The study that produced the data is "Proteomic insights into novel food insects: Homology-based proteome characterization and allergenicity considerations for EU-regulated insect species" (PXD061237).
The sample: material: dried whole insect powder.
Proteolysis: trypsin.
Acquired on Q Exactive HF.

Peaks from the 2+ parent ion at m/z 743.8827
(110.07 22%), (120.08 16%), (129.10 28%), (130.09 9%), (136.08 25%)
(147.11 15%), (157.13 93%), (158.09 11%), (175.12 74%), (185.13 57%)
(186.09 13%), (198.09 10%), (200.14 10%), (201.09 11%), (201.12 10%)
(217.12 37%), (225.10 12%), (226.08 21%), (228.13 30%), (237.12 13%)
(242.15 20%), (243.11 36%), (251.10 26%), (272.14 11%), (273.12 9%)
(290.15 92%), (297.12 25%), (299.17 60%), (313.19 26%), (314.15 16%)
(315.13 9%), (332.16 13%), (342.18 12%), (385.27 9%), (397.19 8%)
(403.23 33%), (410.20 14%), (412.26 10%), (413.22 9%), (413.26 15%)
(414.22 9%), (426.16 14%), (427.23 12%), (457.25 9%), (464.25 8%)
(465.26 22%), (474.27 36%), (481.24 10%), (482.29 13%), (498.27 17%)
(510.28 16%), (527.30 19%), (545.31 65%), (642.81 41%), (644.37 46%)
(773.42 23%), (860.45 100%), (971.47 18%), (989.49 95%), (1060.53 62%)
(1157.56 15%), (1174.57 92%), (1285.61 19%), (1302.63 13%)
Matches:
- ALQNAESEVAALN(+0.98)R (prob. 99%)
Error: +5.7 ppm; Cleavages seen: 12 of 13; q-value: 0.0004; Stretches of unproven order: A1-L2
Peak annotations: 157.13 = a2 | 158.09 = y1-NH3 | 175.12 = y1 | 185.13 = b2 | 186.09 = NA internal | 201.09 = AE internal | 242.15 = LQ internal | 243.11 = QN internal | 272.14 = y2-H2O | 273.12 = y2-NH3 | 290.15 = y2 | 297.12 = NAE-H2O internal | 313.19 = b3 | 314.15 = QNA internal | 315.13 = NAE internal | 403.23 = y3 | 410.20 = b4-NH3 | 427.23 = b4 | 474.27 = y4 | 481.24 = b5-NH3 | 498.27 = b5 | 545.31 = y5 | 642.81 = y12-H2O 2+ | 644.37 = y6 | 773.42 = y7 | 860.45 = y8 | 971.47 = y9-H2O | 989.49 = y9 | 1060.53 = y10 | 1174.57 = y11 | 1285.61 = y12-NH3 | 1302.63 = y12